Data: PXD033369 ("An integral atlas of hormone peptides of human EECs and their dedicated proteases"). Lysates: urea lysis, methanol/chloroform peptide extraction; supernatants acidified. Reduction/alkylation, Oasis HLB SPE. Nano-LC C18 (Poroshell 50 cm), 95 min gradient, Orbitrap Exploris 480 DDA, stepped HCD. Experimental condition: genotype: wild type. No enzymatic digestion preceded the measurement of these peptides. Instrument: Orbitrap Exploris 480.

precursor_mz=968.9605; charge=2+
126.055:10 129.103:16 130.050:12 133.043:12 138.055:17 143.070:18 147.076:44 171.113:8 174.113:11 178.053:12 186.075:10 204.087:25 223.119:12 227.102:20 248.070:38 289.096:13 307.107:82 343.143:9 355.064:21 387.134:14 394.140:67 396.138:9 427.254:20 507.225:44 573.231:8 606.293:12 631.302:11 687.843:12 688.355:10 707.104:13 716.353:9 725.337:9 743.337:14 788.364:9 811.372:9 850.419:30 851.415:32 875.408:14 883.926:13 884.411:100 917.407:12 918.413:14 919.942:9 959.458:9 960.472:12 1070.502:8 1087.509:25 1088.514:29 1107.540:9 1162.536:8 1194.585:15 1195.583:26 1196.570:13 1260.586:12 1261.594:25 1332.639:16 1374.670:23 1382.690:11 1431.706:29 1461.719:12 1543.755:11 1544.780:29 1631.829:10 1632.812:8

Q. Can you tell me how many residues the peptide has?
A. The peptide has 17 residues.

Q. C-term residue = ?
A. Q = glutamine.

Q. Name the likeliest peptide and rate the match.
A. {"VAPEC[Carbamidomethyl]SVSKEPFVLSC[Carbamidomethyl]Q": "99%"}

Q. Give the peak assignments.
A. 130.05 is y1-NH3+, 133.04 is imm(C(cam)), 147.08 is y1+, 171.11 is b2+, 289.10 is y2-H2O+, 307.11 is y2+, 387.13 is PEC[Carbamidomethyl] internal, 394.14 is y3+, 507.23 is y4+, 573.23 is PEC[Carbamidomethyl]SV internal, 606.29 is y5+, 725.34 is b7-H2O+, 743.34 is b7+, 850.42 is y7+, 851.42 is y7+ iso1, 1087.51 is b10+, 1088.51 is b10+ iso1, 1107.54 is y9+, 1194.59 is y10+